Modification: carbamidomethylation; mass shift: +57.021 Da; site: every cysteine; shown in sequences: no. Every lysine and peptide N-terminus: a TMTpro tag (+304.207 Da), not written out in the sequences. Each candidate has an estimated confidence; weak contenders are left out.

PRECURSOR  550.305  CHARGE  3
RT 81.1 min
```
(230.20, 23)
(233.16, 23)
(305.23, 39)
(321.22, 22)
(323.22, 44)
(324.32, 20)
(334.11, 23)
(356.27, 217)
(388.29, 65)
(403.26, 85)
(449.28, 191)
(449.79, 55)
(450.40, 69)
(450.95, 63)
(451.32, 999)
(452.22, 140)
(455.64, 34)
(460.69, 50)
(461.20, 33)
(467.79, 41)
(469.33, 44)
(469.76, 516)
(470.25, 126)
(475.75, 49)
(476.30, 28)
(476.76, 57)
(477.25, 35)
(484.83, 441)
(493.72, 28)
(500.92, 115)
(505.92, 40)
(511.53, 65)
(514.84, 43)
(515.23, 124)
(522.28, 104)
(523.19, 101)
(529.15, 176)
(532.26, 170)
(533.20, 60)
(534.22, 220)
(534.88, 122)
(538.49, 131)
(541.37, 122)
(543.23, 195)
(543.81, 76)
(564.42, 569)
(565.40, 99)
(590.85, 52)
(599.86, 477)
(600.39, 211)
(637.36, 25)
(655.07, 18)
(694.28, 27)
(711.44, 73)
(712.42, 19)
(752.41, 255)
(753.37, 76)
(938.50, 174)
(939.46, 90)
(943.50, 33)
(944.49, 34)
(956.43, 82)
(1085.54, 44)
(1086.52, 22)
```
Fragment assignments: 451.32 y(1), 564.42 y(2), 711.44 y(3), 356.27 y(3)^2+, 449.28 y(4)^2+, 752.41 b(4), 938.50 b(5), 469.76 b(5)^2+, 1085.54 b(6), 543.23 b(6)^2+, 599.86 b(7)^2+, 534.22 b(6)-H2O^2+, 452.22 y(1) 13C, 565.40 y(2) 13C, 712.42 y(3) 13C, 753.37 b(4) 13C, 939.46 b(5) 13C, 1086.52 b(6) 13C
Potential peptides:
  ANFDWM[+15.9949]LK - 0.99
Mods: oxidation on M6
Chemical formula: C64[13C]14H119N13[15N]4O19S
Monoisotopic mass: 1647.8940 Da
Intensity explained: 56%
Bond coverage: 4 of 7
From protein: Multi-component regulatory system-10, containing roadblock/LC7 domain (KY5_1429c, A0A291Q4M1)
Location: 6-13
Organism: Streptomyces formicae
Stretches of unproven order: A1-D4

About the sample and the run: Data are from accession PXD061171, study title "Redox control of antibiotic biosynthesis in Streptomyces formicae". Sample from Streptomyces formicae. Sample details: material: whole-cell biomass; medium: SFM agar; time: 5 days growth. The enzyme used for digestion was trypsin. Peptides were fragmented with CID and the spectra were recorded on Orbitrap Eclipse. Fragment tolerance: 0.5 m/z.